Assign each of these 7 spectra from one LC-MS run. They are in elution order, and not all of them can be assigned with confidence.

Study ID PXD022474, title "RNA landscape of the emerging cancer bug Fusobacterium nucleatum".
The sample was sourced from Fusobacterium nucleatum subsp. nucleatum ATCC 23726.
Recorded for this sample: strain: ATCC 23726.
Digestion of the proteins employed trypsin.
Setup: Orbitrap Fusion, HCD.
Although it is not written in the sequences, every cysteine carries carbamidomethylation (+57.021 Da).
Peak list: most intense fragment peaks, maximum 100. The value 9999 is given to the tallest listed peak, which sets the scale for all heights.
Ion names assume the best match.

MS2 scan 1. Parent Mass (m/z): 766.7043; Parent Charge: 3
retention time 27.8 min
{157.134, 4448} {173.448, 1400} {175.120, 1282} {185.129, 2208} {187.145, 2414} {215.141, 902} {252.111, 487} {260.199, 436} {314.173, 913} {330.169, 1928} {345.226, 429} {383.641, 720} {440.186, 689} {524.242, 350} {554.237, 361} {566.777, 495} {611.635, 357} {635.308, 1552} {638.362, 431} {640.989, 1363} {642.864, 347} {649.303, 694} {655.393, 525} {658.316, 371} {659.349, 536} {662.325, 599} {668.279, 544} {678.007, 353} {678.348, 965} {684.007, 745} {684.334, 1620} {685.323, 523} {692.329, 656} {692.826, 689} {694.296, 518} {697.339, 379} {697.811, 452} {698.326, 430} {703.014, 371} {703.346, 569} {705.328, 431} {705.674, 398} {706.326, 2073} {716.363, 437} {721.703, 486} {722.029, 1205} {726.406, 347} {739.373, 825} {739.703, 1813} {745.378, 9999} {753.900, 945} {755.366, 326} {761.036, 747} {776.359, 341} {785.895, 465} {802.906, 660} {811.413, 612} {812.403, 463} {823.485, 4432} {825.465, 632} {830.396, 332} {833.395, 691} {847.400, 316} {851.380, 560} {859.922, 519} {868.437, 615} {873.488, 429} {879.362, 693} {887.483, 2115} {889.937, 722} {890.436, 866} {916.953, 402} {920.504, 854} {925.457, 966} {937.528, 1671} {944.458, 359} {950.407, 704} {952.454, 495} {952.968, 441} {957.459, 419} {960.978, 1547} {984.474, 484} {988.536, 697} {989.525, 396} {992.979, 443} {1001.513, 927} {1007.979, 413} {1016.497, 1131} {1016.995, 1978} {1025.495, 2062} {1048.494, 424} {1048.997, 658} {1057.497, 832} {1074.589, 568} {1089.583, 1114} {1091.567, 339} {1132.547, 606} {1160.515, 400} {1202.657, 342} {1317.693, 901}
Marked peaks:
ion	m/z
parent-CH4SO+++	745.378
a2	157.134
y8-CH4SO	823.485
b2	185.129
y8	887.483
b13++	706.326
y19-CH4SO++	1025.495
y9-CH4SO	937.528
y18-CH4SO++	960.978
y1	175.120
y17-CH4SO++	925.457
y9	1001.513
b3	314.173
y19++	1057.497
parent-NH3+++	761.036
b9	950.407
b12++	649.303
b8	879.362
y19-NH3++	1048.997
y18+++	662.325
y10-CH4SO	1074.589
y6-CH4SO	655.393
y18-NH3++	984.474
b13-NH3++	697.811
y18++	992.979
y3	345.226
y19-H2O++	1048.494
y17++	957.459
b16++	847.400
Suggested sequence: AIEANNDLAPLHNPANLM[Oxidation]GIR and a calcium ion in place of two protons (+37.947 Da), position not fixed by the fragments
Match confidence: 90%

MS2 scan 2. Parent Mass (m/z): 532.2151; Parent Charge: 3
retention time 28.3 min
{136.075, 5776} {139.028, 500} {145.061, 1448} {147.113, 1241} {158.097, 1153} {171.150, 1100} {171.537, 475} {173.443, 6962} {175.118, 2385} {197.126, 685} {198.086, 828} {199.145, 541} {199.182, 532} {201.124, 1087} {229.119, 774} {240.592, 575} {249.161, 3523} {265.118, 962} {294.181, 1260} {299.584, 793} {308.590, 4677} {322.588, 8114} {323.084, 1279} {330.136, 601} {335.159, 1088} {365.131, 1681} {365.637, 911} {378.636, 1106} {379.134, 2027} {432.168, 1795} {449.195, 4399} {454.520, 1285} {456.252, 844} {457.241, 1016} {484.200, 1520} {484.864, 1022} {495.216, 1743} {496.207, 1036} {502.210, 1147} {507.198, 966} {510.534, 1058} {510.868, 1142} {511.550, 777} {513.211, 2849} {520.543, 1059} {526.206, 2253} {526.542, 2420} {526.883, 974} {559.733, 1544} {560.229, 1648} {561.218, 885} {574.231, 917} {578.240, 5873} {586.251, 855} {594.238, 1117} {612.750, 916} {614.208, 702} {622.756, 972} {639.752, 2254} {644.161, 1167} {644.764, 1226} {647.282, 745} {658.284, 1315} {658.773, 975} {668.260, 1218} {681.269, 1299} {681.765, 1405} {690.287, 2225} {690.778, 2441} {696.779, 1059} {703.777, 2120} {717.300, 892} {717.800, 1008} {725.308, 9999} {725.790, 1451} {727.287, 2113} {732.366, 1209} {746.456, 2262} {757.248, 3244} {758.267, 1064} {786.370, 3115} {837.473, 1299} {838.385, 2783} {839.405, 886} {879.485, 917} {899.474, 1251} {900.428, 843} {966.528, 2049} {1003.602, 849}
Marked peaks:
ion	m/z
y5	725.308
y4	578.240
y3	449.195
b7	757.248
y6	838.385
parent-NH3+++	526.542
y1	175.118
y9++	639.752
parent-H2O+++	526.206
y10++	690.287
y3-NH3	432.168
y4-H2O	560.229
y8++	559.733
y11+++	484.200
y11++	725.790
b2	145.061
y10-NH3++	681.765
y10-H2O++	681.269
b6	644.161
y4-NH3	561.218
b3-H2O	198.086
Suggested sequence: GSATCELIFENCR and a calcium ion in place of two protons (+37.947 Da), position not fixed by the fragments
Match confidence: 90%

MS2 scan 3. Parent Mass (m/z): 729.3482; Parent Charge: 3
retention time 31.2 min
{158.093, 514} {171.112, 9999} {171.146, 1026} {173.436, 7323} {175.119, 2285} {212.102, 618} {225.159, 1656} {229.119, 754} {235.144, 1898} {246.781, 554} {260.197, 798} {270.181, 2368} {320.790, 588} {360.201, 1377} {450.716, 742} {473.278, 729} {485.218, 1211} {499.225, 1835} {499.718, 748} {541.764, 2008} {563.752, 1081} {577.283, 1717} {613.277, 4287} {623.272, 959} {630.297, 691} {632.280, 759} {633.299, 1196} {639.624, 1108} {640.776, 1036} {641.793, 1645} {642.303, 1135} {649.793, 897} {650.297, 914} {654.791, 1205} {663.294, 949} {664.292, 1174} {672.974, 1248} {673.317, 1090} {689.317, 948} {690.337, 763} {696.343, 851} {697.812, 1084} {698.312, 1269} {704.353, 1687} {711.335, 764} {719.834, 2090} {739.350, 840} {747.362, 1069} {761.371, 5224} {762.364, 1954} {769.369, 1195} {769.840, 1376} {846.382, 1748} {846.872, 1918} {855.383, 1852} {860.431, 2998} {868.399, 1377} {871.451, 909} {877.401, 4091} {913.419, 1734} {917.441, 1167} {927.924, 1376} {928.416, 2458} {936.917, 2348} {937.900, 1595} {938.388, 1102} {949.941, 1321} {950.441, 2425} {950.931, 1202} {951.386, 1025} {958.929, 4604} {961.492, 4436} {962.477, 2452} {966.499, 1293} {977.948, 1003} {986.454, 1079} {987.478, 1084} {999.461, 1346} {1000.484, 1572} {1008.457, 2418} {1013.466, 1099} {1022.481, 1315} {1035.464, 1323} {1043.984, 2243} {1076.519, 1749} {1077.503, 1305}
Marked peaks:
ion	m/z
b2	171.112
y7	761.371
y17++	958.929
y9	961.492
y16++	877.401
y8	860.431
y17-H2O++ 13C	950.441
y18++	1008.457
b3	270.181
y1	175.119
y19++	1043.984
y13++	719.834
y6	704.353
y3	360.201
y16-H2O++	868.399
y18-H2O++	999.461
y19-NH3++	1035.464
y17-H2O++	949.941
y14++	769.369
y17+++	639.624
y4	473.278
y1-NH3	158.093
Suggested sequence: VAVYSEVPNIDTVGACIGQR plus a potassium ion in place of a proton (+37.956 Da), site not determined
Match confidence: 90%

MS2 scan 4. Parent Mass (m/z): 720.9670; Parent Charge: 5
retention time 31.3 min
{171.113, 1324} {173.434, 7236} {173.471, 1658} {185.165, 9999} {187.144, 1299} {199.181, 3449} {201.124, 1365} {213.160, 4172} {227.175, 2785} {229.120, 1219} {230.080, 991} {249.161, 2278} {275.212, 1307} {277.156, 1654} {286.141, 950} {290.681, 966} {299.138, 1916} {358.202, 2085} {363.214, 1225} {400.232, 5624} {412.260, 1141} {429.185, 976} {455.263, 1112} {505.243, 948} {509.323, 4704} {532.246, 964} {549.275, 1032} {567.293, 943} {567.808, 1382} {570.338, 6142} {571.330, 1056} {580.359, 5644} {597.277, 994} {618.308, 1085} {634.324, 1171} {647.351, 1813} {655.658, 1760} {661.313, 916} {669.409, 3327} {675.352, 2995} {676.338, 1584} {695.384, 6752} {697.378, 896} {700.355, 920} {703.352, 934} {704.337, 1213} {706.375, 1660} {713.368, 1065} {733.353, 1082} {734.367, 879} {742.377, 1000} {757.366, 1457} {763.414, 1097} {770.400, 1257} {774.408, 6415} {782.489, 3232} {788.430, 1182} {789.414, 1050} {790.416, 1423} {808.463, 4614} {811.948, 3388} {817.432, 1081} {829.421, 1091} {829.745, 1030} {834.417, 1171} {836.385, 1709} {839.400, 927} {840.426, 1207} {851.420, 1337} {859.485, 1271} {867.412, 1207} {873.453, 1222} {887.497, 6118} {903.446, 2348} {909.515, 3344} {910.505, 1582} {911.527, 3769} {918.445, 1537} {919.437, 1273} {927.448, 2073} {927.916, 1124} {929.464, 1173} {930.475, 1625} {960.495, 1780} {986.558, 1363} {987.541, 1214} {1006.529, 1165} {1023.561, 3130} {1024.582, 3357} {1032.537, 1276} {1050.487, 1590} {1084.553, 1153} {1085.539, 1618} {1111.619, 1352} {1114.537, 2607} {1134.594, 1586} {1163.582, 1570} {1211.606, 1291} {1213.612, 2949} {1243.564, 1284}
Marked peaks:
ion	m/z
a2	185.165
y6	695.384
b7	774.408
b8	887.497
y5	580.359
y4	509.323
y7	808.463
b2	213.160
y8	909.515
y9	1023.561
y16++	927.448
b5-NH3++	277.156
y10-NH3	1134.594
y16-H2O++	918.445
y10-NH3++	567.808
b9	986.558
y2	275.212
int(PHK)	363.214
y9-NH3	1006.529
y3	412.260
y8++	455.263
y22+++	829.421
y13-NH3++	733.353
y14+++	549.275
y5++	290.681
int(VEG)	286.141
int(NDKF)	505.243
b6-NH3	700.355
Suggested sequence: VLNDKFGIVEGLM[Oxidation]TTIHAYTN[Deamidated]DQNTLDAPHKK
Match confidence: 55%
Alternative assignments: VLNDKFGIVEGLM[Oxidation]TTIHAYTNDQ[Deamidated]NTLDAPHKK (20%); VLNDKFGIVEGLM[Oxidation]TTIHAYTNDQN[Deamidated]TLDAPHKK (10%)
The peaks do not settle the modification site.

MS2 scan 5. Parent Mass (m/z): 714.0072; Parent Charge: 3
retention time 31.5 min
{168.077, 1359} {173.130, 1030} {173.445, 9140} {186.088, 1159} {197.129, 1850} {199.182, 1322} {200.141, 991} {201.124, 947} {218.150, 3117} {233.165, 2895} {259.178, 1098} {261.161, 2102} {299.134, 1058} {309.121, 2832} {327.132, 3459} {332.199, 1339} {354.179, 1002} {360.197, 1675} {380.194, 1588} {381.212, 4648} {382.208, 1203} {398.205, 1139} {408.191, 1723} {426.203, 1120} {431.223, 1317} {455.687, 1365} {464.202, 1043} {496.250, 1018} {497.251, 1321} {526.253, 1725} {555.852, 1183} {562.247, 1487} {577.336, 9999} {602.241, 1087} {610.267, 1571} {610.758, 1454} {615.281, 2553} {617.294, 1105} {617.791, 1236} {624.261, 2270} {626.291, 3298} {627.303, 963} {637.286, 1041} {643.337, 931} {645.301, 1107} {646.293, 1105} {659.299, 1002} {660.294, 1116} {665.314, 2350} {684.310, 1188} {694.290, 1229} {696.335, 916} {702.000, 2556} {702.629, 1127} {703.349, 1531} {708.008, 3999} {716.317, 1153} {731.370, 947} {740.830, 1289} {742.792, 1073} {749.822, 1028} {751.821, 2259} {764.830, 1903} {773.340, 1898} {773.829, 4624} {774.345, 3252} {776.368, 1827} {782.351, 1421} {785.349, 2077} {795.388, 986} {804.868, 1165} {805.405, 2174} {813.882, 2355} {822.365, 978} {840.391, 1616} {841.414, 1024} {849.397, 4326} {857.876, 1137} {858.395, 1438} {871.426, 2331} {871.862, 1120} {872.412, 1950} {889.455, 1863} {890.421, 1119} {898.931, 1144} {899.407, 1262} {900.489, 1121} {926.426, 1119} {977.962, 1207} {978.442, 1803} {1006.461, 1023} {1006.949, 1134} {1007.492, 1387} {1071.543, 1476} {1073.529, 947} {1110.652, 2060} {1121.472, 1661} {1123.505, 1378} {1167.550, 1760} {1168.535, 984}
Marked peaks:
ion	m/z
y5	577.336
y3	381.212
b15-NH3++	773.829
y15++	849.397
parent-H2O+++	708.008
b4-NH3	327.132
y11++	626.291
y2	218.150
y14++	813.882
b9-H2O	871.426
b9-NH3	872.412
b15-H2O++	773.340
b9	889.455
y9++	526.253
y15-H2O++	840.391
b15++	782.351
b2-H2O	168.077
int(AFI)	332.199
y11-H2O++ 13C	617.791
y18++	977.962
y14-H2O++	804.868
b2	186.088
y16++	898.931
b5-NH3	426.203
y16-NH3++	890.421
y11-H2O++	617.294
b6-H2O	496.250
y2-H2O	200.141
b16-NH3++	822.365
y2-NH3	201.124
Suggested sequence: QGGTVAFIDAEHALDPVYAK with a calcium ion in place of two protons (+37.947 Da) (unlocalised)
Match confidence: 90%

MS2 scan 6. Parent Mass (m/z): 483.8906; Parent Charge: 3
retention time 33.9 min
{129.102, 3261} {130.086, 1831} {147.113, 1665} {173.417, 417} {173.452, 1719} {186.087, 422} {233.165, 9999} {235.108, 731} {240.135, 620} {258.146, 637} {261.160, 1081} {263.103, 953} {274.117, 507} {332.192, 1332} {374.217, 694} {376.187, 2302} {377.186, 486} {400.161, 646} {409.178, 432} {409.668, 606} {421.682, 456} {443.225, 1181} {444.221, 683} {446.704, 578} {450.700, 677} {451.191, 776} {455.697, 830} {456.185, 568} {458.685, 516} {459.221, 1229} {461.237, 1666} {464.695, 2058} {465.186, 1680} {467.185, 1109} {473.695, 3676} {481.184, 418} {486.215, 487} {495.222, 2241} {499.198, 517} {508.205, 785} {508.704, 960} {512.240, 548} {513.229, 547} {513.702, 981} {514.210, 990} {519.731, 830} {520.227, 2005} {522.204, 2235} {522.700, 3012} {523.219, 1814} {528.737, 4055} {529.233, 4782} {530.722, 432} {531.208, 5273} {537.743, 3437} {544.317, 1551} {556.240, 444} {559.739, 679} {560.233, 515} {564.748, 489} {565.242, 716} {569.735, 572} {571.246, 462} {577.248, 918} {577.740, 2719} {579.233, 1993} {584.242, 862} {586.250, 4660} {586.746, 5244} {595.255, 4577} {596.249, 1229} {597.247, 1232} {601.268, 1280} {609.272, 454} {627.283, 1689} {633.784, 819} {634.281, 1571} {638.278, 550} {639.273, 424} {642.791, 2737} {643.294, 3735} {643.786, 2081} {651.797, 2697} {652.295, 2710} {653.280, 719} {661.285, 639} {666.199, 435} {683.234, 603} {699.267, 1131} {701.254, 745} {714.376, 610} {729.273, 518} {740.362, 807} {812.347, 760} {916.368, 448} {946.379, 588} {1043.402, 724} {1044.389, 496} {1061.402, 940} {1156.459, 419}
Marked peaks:
ion	m/z
a2	233.165
y10-NH3++	586.746
y9-NH3++	529.233
y10-H2O++	586.250
y10++	595.255
y9-H2O++	528.737
y11-H2O++ 13C	643.294
y9++	537.743
y1-H2O	129.102
y11-H2O++	642.791
y11++ 13C	652.295
y11++	651.797
b3	376.187
y1-NH3	130.086
y4	461.237
y1	147.113
y3	332.192
y4-H2O	443.225
int(LISD[Cation:Ca])	467.185
b2	261.160
int(DF)	263.103
y8-NH3++	455.697
int(DF-CO)	235.108
y2-NH3	258.146
y6-H2O	683.234
int(GQ)	186.087
Suggested sequence: FIDFLISDEGQK plus a calcium ion in place of two protons (+37.947 Da), site not determined
Match confidence: 90%

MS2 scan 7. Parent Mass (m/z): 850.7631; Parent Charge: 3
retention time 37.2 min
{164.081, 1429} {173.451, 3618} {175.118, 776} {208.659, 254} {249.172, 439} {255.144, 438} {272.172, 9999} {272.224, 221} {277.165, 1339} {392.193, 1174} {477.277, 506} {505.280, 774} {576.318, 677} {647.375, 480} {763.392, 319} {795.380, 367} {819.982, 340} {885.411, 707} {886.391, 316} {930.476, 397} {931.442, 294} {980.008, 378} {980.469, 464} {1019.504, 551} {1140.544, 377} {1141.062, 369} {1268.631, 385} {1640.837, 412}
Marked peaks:
ion	m/z
y2	272.172
b1	164.081
b2	277.165
b3	392.193
y1	175.118
b4	505.280
b5	576.318
y9	1019.504
a2	249.172
y2-NH3	255.144
Suggested sequence: [Delta:H(2)C(2)]-HLDIAASLTM[Oxidation]EGLHGIIDAYDPR
Match confidence: 35%